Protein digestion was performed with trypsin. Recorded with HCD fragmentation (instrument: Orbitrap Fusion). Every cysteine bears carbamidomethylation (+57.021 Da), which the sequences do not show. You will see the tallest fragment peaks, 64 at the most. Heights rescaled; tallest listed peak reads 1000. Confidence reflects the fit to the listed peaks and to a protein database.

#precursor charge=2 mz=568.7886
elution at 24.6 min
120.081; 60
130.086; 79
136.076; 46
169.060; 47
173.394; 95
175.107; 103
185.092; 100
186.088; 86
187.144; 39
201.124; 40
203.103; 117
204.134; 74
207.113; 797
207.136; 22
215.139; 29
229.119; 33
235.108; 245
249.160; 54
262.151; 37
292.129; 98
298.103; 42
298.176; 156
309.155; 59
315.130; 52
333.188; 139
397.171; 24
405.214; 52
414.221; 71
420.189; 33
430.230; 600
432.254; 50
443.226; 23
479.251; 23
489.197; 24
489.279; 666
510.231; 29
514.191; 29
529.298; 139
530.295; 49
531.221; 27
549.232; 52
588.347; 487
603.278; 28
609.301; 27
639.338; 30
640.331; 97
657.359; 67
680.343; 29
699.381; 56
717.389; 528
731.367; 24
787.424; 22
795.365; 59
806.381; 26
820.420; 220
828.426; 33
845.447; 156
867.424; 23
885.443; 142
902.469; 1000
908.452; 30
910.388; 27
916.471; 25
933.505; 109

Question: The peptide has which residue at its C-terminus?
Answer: Arginine (R).

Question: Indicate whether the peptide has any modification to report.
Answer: No, nothing to report.

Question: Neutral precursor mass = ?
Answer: 1135.563 Da, found by subtracting 1.00728 from the m/z and multiplying the difference by 2.

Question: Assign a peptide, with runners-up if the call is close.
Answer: SFGQEVGVASR [0.99]

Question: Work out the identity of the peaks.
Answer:
120.081	immonium F
186.088	internal GQ
201.124	internal EV-CO
207.113	a2
229.119	internal EV
235.108	b2
262.151	y2
292.129	b3
315.130	internal GQE
333.188	y3
414.221	y8-H2O²⁺
420.189	b4
432.254	y4
443.226	y9-NH3²⁺
489.279	y5
531.221	b5-H2O
549.232	b5
588.347	y6
699.381	y7-H2O
717.389	y7
828.426	y8-NH3
845.447	y8
885.443	y9-NH3
902.469	y9

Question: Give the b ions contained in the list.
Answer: b2, b3, b4 and b5.